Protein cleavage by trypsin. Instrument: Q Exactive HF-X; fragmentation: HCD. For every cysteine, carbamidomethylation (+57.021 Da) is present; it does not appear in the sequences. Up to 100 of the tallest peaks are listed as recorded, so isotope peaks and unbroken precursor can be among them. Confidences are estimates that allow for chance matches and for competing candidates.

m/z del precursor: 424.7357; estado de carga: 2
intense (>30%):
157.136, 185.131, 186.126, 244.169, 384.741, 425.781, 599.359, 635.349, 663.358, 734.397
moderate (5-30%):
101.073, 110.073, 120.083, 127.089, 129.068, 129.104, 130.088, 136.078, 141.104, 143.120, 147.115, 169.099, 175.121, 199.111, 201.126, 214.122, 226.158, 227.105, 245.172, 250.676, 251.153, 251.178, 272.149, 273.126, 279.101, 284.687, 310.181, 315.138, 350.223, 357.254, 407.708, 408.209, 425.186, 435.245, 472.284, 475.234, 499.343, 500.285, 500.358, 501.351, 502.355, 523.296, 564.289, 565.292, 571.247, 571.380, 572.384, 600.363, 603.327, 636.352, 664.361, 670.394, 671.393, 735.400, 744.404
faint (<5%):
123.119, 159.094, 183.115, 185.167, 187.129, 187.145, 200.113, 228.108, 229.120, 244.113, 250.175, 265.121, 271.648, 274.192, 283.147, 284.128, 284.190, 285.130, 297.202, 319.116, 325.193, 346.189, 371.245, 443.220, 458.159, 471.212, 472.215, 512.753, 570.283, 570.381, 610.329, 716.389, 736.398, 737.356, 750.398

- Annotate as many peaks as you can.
  147.115 = y1 +K, 244.169 = y2 +P, 357.254 = y3 +I, 472.284 = y4 +D, 635.349 = y5 +Y, 214.122 = b2 +NV, 129.104 = y1-18, 130.088 = y1-17, 226.158 = y2-18, 186.126 = a2, 136.078 = imm(Y), 187.129 = a2 13C, 245.172 = y2 13C, 636.352 = y5 13C

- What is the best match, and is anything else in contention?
  NVYDIPK, 99%
Probably mixed in: IAVEM[Oxidation]LR [z=2] - 175.121 = y1, 185.131 = b2, 435.245 = y3, 564.289 = y4, 663.358 = y5, 734.397 = y6